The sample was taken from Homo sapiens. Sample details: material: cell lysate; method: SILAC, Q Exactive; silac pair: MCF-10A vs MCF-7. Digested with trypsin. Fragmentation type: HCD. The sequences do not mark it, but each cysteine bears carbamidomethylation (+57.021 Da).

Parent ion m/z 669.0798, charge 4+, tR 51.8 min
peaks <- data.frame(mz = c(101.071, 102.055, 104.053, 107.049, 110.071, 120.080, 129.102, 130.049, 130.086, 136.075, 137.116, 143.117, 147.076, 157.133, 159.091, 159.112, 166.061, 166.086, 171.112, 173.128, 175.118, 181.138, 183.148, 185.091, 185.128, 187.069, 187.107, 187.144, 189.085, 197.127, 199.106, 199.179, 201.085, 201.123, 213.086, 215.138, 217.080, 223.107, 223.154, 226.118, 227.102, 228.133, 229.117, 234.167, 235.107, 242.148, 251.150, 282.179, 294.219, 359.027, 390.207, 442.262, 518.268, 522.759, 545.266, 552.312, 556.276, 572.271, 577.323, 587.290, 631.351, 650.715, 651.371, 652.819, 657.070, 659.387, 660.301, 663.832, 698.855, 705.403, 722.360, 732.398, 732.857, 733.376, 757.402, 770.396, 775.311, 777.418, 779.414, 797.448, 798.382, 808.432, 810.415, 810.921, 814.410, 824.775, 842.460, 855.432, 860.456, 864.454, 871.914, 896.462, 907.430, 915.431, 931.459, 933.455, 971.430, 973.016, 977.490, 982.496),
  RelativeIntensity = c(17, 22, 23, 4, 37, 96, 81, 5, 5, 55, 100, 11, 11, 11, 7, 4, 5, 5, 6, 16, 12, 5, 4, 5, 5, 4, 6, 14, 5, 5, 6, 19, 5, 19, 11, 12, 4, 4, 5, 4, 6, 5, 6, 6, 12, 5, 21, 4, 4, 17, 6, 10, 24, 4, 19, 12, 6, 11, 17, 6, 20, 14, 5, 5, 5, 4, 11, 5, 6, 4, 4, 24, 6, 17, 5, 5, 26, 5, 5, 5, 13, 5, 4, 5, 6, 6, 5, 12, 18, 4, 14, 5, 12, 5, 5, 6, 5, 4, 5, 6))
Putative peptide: RSVSDN(deam)DIRKYEMFAQTLQQSR
Match probability: 99%
Modified residues: deamidation on N6 | Chemical formula: C112H181N35O39S | Share of listed intensity explained: 35% | Backbone bonds with an ion: 13 of 21 | From protein: Transitional endoplasmic reticulum ATPase (VCP, P55072) | Protein positions: 745-766 | Protein's organism: Homo sapiens | Residues the ladder does not order: R1-D5, I8-R9, K10-E12, Q20-S21
Ion assignments: imm(Q) at 101.071 | imm(E) at 102.055 | imm(M) at 104.053 | imm(F) at 120.080 | imm(Y) at 136.075 | y1 at 175.118 | y3 at 390.207 | y4 at 518.268 | b9(2+) at 522.759 | b5 at 545.266 | y5 at 631.351 | b6 at 660.301 | y6 at 732.398 | b12(2+) at 732.857 | b7 at 775.311 | b13(2+) at 798.382 | y7-H2O at 842.460 | y7 at 860.456 | b14(2+) at 871.914 | b15(2+) at 907.430